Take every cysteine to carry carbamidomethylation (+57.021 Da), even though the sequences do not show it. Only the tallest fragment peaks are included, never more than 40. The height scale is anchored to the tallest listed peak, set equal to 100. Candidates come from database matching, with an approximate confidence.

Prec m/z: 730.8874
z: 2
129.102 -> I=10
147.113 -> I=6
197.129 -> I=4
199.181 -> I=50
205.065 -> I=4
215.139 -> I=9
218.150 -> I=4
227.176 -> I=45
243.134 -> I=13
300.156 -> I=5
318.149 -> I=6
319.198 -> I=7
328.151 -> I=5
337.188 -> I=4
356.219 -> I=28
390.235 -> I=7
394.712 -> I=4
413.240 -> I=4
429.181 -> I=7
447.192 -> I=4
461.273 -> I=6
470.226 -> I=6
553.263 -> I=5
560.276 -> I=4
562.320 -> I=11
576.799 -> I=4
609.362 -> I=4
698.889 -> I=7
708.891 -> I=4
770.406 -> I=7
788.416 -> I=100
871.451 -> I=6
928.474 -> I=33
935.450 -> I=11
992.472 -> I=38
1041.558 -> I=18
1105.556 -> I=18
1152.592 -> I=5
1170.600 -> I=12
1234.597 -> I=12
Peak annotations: y8 788.416, a2 199.181, b2 227.176, y10 992.472, y10-CH4SO 928.474, b3 356.219, y11 1105.556, y11-CH4SO 1041.558, internal LE 243.134, y12-CH4SO 1170.600, y12 1234.597, y6 562.320, y9 935.450, y1-H2O 129.102, internal LE-CO 215.139, precursor-CH4SO++ 698.889, y4 390.235, y3 319.198, b7 770.406, y5 461.273, y9-CH4SO 871.451, internal PETAA 470.226, y1 147.113, internal LGM(ox) 318.149, internal ELG 300.156, internal PET 328.151, b6-CH4SO 609.362, internal LELG 413.240, internal GM(ox) 205.065, internal ELGM(ox) 447.192, y2 218.150, y8++ 394.712
Ranked matches: {"LLELGM(ox)PETAATAK": 0.99}
Precursor neutral mass: 1459.760 Da; Order taken from the database: none

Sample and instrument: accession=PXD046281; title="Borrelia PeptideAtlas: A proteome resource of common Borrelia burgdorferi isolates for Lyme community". Taxonomy: Borreliella burgdorferi. Recorded for this sample: run type: fraction series; strain: B31-5A4; extract: total proteome, high pH reversed-phase fractionation; fraction: fraction 2.